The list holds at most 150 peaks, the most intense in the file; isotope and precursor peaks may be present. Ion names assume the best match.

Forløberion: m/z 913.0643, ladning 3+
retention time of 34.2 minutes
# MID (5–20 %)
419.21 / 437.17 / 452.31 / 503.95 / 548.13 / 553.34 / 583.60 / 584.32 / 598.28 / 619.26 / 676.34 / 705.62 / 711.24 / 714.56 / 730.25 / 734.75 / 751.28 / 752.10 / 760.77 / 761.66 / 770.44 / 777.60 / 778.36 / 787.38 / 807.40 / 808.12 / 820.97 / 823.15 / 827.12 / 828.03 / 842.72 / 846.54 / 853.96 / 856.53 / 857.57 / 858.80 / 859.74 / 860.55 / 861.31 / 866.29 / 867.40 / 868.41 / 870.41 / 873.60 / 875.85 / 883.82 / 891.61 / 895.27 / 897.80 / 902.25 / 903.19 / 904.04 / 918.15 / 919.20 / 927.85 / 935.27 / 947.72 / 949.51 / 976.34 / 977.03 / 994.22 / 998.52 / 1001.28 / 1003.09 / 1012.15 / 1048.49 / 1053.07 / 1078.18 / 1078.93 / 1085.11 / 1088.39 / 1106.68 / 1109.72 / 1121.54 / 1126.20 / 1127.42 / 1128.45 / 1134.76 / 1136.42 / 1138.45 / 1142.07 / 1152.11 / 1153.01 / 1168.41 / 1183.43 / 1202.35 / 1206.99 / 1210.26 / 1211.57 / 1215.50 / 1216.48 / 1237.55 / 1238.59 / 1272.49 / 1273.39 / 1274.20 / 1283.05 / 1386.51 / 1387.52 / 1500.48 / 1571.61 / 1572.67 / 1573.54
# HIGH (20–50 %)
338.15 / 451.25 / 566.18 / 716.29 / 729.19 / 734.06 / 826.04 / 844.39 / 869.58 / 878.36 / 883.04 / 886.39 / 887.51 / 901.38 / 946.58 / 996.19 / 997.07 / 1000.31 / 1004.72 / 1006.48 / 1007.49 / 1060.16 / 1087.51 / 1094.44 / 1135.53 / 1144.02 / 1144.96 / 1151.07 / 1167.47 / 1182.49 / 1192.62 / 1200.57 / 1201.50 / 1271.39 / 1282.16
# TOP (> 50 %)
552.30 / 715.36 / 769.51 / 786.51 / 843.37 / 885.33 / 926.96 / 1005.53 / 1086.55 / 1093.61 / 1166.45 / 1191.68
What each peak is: 338.15: y2, 419.21: b4-H2O, 437.17: b4, 451.25: y3, 452.31: y3 isotope, 548.13: b5-H2O, 552.30: y4, 553.34: y4 isotope, 566.18: b5, 619.26: y9++, 676.34: y10++, 711.24: b6-H2O, 715.36: y5, 716.29: y5 isotope, 729.19: b6, 730.25: b6 isotope, 734.06: y11++, 769.51: y12++, 786.51: b15++, 826.04: y13++, 843.37: y6, 844.39: y6 isotope, 866.29: b16++, 869.58: y14++, 885.33: b8, 886.39: b8 isotope, 926.96: y15++, 976.34: y16++, 1000.31: b9, 1001.28: b9 isotope, 1006.48: y7, 1007.49: y7 isotope, 1012.15: b18++, 1086.55: y18++, 1093.61: b19++, 1142.07: y19-H2O++, 1144.02: b20++, 1151.07: y19++, 1166.45: y8, 1167.47: y8 isotope, 1182.49: b11-H2O, 1183.43: b11-H2O isotope, 1191.68: b21-H2O++, 1200.57: b21++ or b11, 1215.50: y20++, 1237.55: y9, 1238.59: y9 isotope, 1282.16: b22++, 1386.51: b13, 1387.52: b13 isotope, 1500.48: b14, 1571.61: b15, 1572.67: b15 isotope
ID: SGYEEYGVDSLADNAC[+57.0215]YQYTLYR
Confidence: 99%
Formula: C120H169N29O43S | Precursor mass error: +2.2 ppm | Intensity explained: 55% | Source protein: Glucose-6-phosphate isomerase (pgi, A0AAC9W4A1) | Protein's organism: Eubacterium limosum | Precursor neutral mass: 2736.171 Da | Order not shown by the fragments: S1-Y3

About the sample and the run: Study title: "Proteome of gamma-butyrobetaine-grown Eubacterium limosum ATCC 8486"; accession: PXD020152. Origin (species): Eubacterium limosum. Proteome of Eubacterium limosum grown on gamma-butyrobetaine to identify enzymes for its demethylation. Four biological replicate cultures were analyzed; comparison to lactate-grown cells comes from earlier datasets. Sample details: strain: ATCC 8486; genome: CP019962.1; material: cells; treatment: gamma-butyrobetaine as growth substrate; dose: 50 mM; medium: defined anaerobic low salt medium. Enzymatic digestion was performed using trypsin. Acquisition instrument: Orbitrap Fusion. Fragment m/z values are accurate only to about 0.5.